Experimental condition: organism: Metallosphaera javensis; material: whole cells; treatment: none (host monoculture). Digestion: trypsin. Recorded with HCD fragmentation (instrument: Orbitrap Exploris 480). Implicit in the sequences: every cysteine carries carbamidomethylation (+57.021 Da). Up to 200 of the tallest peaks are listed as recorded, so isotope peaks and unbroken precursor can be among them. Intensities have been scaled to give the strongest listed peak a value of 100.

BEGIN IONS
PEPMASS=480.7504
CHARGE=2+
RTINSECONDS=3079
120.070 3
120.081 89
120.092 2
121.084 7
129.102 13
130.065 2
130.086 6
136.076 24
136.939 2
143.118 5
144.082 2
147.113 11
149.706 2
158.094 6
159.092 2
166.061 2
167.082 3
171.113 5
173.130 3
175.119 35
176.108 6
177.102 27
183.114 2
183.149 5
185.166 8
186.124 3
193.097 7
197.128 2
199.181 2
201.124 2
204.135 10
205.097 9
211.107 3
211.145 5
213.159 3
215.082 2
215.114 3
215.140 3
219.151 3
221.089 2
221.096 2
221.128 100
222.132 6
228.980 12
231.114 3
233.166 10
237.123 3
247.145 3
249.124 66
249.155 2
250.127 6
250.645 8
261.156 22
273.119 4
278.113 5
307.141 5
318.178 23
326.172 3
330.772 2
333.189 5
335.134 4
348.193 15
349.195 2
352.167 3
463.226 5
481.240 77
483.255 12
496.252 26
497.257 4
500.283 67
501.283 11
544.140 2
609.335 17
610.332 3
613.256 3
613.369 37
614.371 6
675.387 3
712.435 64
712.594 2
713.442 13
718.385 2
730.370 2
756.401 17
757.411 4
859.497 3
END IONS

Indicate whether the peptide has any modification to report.
No, none to report.

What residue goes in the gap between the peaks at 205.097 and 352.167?
It works out to 147.070, which fits phenylalanine (F) (residue mass 147.068).

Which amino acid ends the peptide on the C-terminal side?
R, arginine.

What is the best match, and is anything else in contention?
GFFLYTGR - confident

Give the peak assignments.
120.081: immonium F | 175.119: y1 | 177.102: a2 | 496.252: y4 | 136.076: immonium Y | 609.335: y5 | 756.401: y6 | 205.097: b2 | 121.084: immonium F M+1 | 158.094: y1-NH3 | 333.189: y3 | 497.257: y4 M+1 | 757.411: y6 M+1 | 352.167: b3 | 215.114: y2-NH3
Probable co-eluting peptide: TFVIPIDR (2+), giving 249.124: b2 | 348.193: b3 | 500.283: y4 | 613.369: y5 | 712.435: y6